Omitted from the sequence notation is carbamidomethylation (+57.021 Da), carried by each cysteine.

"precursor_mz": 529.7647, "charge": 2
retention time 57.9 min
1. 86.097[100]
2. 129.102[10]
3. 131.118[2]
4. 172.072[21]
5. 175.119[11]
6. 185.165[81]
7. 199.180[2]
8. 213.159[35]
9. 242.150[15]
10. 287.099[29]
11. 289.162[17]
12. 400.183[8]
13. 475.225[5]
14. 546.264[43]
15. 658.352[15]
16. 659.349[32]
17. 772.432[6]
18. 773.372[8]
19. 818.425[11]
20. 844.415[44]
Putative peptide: NGDLIAADNR - confident, 99%
Molecular formula: C42H71N15O17; Calculated mass: 1057.5152 Da; Precursor error: -0.4 ppm; Bond coverage: 7 of 9; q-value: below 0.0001; Protein match: Arginine/ornithine transport ATP-binding protein AotP (aotP, Q88R51); Residues: 78-87; Organism: Pseudomonas putida; Neutral mass: 1057.515 Da; Residues the ladder does not order: N1-G2, A7-D8
Peaks accounted for:
1. 86.097[100] "imm. L/I"
2. 129.102[10] "?"
3. 131.118[2] "?"
4. 172.072[21] "b2"
5. 175.119[11] "y1"
6. 185.165[81] "?"
7. 199.180[2] "?"
8. 213.159[35] "?"
9. 242.150[15] "?"
10. 287.099[29] "b3"
11. 289.162[17] "y2"
12. 400.183[8] "b4"
13. 475.225[5] "y4"
14. 546.264[43] "y5"
15. 658.352[15] "?"
16. 659.349[32] "y6"
17. 772.432[6] "y7"
18. 773.372[8] "?"
19. 818.425[11] "?"
20. 844.415[44] "?"

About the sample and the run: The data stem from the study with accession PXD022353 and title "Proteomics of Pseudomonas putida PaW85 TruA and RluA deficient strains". Sample origin: Pseudomonas putida KT2440. Conditions of this sample: strain: PaW85 (KT2440 isogenic); material: whole cells; genotype: rluA deletion; medium: M9 glucose + casamino acids; time: mid-log phase. The peptides result from digestion with trypsin. These spectra were measured on LTQ Orbitrap XL.